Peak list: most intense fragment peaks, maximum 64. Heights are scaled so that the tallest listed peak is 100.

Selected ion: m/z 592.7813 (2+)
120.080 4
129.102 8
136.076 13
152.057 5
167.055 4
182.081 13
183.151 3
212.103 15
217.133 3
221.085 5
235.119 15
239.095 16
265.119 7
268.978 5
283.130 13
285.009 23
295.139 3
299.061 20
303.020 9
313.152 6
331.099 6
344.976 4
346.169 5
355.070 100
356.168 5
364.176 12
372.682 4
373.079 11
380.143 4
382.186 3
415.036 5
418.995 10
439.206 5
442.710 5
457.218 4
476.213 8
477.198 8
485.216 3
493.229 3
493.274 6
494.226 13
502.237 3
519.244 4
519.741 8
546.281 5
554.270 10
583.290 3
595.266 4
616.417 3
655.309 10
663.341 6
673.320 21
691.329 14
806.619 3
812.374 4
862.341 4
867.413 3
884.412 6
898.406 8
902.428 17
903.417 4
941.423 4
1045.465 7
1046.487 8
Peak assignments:
120.080	imm(F)
136.076	imm(Y)
182.081	y1
235.119	b2
265.119	y2-H2O
283.130	y2
295.139	TPN-H2O internal
313.152	TPN internal
346.169	b6++
364.176	b3-H2O
380.143	y3-NH3
382.186	b3
442.710	b8-H2O++
457.218	FHAT internal
476.213	y4-H2O
477.198	y4-NH3
493.229	b9-H2O++
494.226	y4
502.237	b9++
519.244	b4
554.270	PFHAT internal
595.266	y5
663.341	a6
673.320	b6-H2O
691.329	b6
884.412	b8-H2O
902.428	b8
Candidate peptides: {"HPFHATPNTY": "almost certain, 99%"}
Mods: none
Calculated monoisotopic mass: 1183.5411 Da
Precursor error: +5.9 ppm
Bonds covered: 7 of 9
Source protein: Histone-lysine N-methyltransferase EZH2 (EZH2, Q15910)
Position in protein: 297-306
Organism: Homo sapiens
Residues whose order the peaks leave open: H1-P2, P7-N8

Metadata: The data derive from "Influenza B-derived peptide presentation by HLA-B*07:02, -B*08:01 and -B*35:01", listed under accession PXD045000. The sample derives from Homo sapiens. Conditions of this sample: strain: C1R.B*35:01; material: B-lymphoblastoid cells; genotype: transfected with HLA-B*35:01; treatment: uninfected; extract: HLA class I peptides immunopurified with W6/32 antibody; fraction: pool 1. The peptides under study were measured in the absence of a protease digestion step. MS instrument: Q Exactive.